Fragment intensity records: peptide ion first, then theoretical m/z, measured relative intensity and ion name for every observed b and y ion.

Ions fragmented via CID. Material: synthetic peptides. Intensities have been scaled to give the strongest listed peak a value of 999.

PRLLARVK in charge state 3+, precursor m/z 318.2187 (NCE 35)
127.584 10 b2(2+)
147.113 150 y1
184.126 50 b3(2+)
237.163 90 y4(2+)
240.668 140 b4(2+)
246.181 40 y2
254.161 310 b2
276.187 40 b5(2+)
293.705 40 y5(2+)
350.247 100 y6(2+)
354.237 999 b6(2+)
367.245 490 b3
402.282 120 y3
403.772 300 b7(2+)
428.298 390 y7(2+)
473.319 509 y4
480.329 90 b4
551.366 30 b5
586.404 40 y5

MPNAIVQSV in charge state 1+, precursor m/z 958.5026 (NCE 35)
333.177 20 y3
343.143 30 b3
414.181 130 b4
432.245 40 y4
527.265 430 b5
545.329 10 y5
616.366 20 y6
626.333 689 b6
730.409 40 y7
754.392 659 b7
827.462 30 y8
841.424 999 b8

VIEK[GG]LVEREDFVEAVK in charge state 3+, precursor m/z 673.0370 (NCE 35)
213.160 50 b2
317.218 20 y3
342.202 20 b3
398.750 10 b6(2+)
446.261 30 y4
541.322 40 b8(2+)
545.329 60 y5
546.788 230 y9(2+)
584.340 60 b4
605.843 80 b9(2+)
611.309 270 y10(2+)
660.843 150 y11(2+)
663.357 190 b10(2+)
692.398 140 y6
697.424 50 b5
717.385 250 y12(2+)
736.891 50 b11(2+)
786.425 40 b12(2+)
796.493 80 b6
807.425 90 y7
838.454 380 y13(2+)
850.946 40 b13(2+)
886.465 40 b14(2+)
902.976 999 y14(2+)
925.535 50 b7
936.467 120 y8
959.518 70 y15(2+)

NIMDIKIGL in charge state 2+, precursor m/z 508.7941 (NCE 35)
189.123 20 y2
228.134 270 b2
302.207 20 y3
359.175 90 b3
395.231 20 y7(2+)
430.302 100 y4
443.247 40 b8(2+)
451.773 90 y8(2+)
474.202 50 b4
543.386 80 y5
587.286 50 b5
658.413 250 y6
715.381 10 b6
789.454 999 y7
828.465 30 b7
885.486 10 b8

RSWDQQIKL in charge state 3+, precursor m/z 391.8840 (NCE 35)
132.102 228 y1
215.614 18 b3(2+)
244.140 88 b2
251.173 53 y4(2+)
260.197 175 y2
273.127 35 b4(2+)
315.203 88 y5(2+)
337.156 280 b5(2+)
372.716 53 y6(2+)
373.281 473 y3
401.186 193 b6(2+)
430.220 70 b3
457.728 123 b7(2+)
501.340 280 y4
521.775 999 b8(2+)
545.247 140 b4
629.398 88 y5
673.305 35 b5
914.448 88 b7